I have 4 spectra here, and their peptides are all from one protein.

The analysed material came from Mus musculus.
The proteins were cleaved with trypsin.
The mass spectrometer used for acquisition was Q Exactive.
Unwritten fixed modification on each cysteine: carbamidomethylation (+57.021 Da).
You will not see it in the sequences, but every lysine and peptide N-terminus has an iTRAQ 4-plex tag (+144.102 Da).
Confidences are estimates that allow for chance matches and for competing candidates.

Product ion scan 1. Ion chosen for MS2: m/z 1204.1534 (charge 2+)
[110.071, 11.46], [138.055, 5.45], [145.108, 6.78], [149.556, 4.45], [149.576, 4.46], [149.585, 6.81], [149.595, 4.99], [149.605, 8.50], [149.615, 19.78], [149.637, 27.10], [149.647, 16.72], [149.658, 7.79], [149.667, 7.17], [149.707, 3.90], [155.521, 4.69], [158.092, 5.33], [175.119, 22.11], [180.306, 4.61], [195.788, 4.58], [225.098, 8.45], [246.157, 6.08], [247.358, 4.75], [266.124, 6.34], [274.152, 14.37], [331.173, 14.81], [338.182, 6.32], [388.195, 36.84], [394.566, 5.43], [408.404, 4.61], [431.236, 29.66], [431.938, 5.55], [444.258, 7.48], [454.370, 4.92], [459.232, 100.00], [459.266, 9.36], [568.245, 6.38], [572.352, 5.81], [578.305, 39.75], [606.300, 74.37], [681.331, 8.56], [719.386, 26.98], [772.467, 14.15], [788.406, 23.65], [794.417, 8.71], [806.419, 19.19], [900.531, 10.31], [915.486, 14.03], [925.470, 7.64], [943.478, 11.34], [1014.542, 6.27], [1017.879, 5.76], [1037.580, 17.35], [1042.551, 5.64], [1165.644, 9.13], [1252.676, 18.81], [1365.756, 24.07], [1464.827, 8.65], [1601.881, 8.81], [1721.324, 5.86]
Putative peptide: ENAFLSHVISQHQSLLGNIR (99%)
Ion assignments:
459.232 b3
606.300 b4
578.305 a4
388.195 b2
431.236 a3
719.386 b5
1365.756 y12
788.406 b6-H2O
175.119 y1
806.419 b6
1252.676 y11
1037.580 y9
274.152 b1
772.467 y7
915.486 a7
110.071 imm. H
943.478 b7
900.531 y8
459.266 y4
1165.644 y10
1601.881 y14
1464.827 y13
225.098 internal-SH
925.470 b7-H2O
145.108 cleaved tag
266.124 internal-QH
338.182 internal-LSH
246.157 a1
572.352 y5
1042.551 b8
158.092 y1-NH3

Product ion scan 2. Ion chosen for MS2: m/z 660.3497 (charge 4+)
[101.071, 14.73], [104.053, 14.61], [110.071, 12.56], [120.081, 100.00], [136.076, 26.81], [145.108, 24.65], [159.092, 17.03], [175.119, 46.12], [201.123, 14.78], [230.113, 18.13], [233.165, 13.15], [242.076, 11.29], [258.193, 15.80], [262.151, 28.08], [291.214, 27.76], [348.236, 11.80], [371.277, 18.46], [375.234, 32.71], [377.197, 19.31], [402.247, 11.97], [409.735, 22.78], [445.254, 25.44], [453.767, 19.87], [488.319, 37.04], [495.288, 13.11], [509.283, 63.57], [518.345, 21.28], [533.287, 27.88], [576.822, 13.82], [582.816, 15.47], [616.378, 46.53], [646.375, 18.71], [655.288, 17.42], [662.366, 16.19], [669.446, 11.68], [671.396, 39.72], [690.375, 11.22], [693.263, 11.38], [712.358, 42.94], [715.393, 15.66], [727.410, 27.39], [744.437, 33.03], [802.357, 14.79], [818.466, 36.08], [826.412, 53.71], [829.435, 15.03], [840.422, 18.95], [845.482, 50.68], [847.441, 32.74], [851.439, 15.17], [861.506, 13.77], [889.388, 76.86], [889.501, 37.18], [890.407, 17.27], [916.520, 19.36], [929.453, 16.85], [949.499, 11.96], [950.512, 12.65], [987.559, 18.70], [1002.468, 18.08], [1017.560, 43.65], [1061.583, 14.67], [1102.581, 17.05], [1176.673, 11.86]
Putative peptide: REVAAFAQFGSDLDAATQQLLSR (99%)
Ion assignments:
120.081 imm. F
509.283 b8++
826.412 b14++
845.482 y7
616.378 y5
175.119 y1
1017.560 b8
712.358 b12++
671.396 b5
889.501 b7
488.319 y4
818.466 b6
744.437 y6
375.234 y3
262.151 y2
727.410 y6-NH3
445.254 b7++
145.108 cleaved tag
409.735 b6++
916.520 y8
987.559 y9
230.113 internal-TQ
1102.581 y10
582.816 b9++
201.123 internal-LS
101.071 imm. Q
861.506 a7

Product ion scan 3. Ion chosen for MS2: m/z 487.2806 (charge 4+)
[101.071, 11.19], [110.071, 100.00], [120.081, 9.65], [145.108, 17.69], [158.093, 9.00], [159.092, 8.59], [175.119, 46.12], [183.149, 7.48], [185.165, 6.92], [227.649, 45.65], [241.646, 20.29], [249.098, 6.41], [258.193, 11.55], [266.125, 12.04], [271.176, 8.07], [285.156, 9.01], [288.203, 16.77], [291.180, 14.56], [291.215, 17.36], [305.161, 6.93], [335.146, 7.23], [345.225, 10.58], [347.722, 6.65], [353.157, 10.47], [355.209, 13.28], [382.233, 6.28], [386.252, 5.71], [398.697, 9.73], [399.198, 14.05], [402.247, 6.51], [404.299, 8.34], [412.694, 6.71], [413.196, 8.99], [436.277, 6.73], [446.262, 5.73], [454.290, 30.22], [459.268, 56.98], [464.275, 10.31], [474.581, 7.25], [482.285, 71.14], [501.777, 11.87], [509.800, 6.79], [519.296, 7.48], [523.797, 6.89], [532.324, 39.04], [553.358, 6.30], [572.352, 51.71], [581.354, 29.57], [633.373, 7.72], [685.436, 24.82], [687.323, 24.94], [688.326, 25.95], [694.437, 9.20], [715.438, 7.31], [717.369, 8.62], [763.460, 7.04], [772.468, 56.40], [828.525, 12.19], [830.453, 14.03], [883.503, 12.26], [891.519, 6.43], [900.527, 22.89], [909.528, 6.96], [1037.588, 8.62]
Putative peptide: LSHVISQHQSLLGNIR (99%)
Ion assignments:
110.071 imm. H
482.285 b3
459.268 y4
772.468 y7
572.352 y5
175.119 y1
454.290 a3
581.354 b4
685.436 y6
900.527 y8
241.646 b3++
145.108 cleaved tag
288.203 y2
291.180 b4++
883.503 y8-NH3
266.125 internal-QH
258.193 b1
101.071 imm. Q
345.225 b2
353.157 internal-SQH
464.275 b3-H2O
694.437 b5
285.156 internal-LGN
158.093 y1-NH3
1037.588 y9
271.176 y2-NH3
519.296 y9++
335.146 internal-SQH-H2O
763.460 b6-H2O
909.528 b7
523.797 b8++
347.722 b5++
402.247 y3
891.519 b7-H2O
553.358 a4
382.233 b6-H2O++
446.262 b7-H2O++

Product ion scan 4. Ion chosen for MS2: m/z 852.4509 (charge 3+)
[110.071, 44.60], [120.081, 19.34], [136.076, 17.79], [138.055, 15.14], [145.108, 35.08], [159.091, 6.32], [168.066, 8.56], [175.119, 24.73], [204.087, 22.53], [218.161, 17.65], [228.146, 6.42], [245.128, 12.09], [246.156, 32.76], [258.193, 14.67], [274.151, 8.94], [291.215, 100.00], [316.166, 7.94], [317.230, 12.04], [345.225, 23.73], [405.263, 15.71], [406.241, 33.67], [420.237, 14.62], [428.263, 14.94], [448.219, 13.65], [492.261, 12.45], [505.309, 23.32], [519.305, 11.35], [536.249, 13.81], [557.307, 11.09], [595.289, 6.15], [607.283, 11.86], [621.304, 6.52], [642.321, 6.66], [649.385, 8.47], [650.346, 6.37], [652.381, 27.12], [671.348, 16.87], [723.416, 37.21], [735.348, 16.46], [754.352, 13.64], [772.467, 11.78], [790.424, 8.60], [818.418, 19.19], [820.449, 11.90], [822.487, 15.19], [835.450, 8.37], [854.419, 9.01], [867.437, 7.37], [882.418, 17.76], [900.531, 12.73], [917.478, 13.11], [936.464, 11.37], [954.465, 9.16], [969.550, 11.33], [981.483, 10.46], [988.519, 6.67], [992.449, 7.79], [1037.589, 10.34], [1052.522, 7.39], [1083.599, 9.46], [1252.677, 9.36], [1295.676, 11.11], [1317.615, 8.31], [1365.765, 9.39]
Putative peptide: FEN[+0.9840]AFLSHVISQHQSLLGNIR (95%)
Ion assignments:
110.071 imm. H
145.108 cleaved tag
175.119 y1
120.081 imm. F
536.249 b3
754.352 b5
900.531 y8
607.283 b4
772.467 y7
936.464 b7-H2O
519.305 y9++
1037.589 y9
1365.765 y12
1252.677 y11
954.465 b7
867.437 b6

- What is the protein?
  ATP synthase F(1) complex subunit alpha, mitochondrial (Atp5f1a, Q03265).

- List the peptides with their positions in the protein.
  REVAAFAQFGSDLDAATQQLLSR (441-463), FENAFLSHVISQHQSLLGNIR (507-527), ENAFLSHVISQHQSLLGNIR (508-527), LSHVISQHQSLLGNIR (512-527).

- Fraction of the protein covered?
  44 of 553 residues; coverage 8%.